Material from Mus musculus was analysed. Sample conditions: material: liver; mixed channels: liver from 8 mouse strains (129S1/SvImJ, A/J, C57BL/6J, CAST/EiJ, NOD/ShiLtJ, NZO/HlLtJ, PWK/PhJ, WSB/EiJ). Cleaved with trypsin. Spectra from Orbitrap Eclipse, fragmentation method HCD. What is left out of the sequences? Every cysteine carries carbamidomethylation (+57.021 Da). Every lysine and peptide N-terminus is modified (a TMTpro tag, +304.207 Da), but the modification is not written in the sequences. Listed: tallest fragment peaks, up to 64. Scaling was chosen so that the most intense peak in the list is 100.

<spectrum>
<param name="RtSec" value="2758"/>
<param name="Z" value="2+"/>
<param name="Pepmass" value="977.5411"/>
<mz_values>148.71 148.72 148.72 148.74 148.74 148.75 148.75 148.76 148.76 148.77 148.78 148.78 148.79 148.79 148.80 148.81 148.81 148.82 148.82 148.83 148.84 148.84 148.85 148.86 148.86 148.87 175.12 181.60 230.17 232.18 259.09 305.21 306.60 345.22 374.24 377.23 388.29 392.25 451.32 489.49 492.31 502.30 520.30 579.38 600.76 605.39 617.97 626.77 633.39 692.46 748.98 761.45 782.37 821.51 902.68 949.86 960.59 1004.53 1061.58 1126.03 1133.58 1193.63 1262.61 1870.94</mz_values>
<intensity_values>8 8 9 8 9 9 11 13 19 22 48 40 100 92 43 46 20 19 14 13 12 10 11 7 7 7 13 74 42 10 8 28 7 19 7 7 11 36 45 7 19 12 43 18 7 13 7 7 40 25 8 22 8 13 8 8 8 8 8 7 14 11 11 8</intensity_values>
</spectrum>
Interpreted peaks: 451.32 [y1]; 579.38 [y2]; 692.46 [y3]; 821.51 [y4]; 1193.63 [y7]; 392.25 [b1]; 520.30 [b2]; 633.39 [b3]; 761.45 [b4]; 1004.53 [b6]; 1133.58 [b7]; 1262.61 [b8]; 1061.58 [y6-H2O]; 502.30 [b2-H2O]; 492.31 [a2]; 605.39 [a3]; 305.21 [cleaved tag]
Suggested sequence: SQLQNEEELQK (99%)
Molecular formula: C71[13C]14H142N18[15N]4O29
Calculated mass: 1953.0664 Da
Precursor mass error: +0.6 ppm
Matched intensity: 29%
Bonds covered: 9 of 10
Protein: Cytochrome P450 4A14 (Cyp4a14, O35728)
Taxon: Mus musculus
Precursor neutral mass: 1953.068 Da
Order not shown by the fragments: N5-E6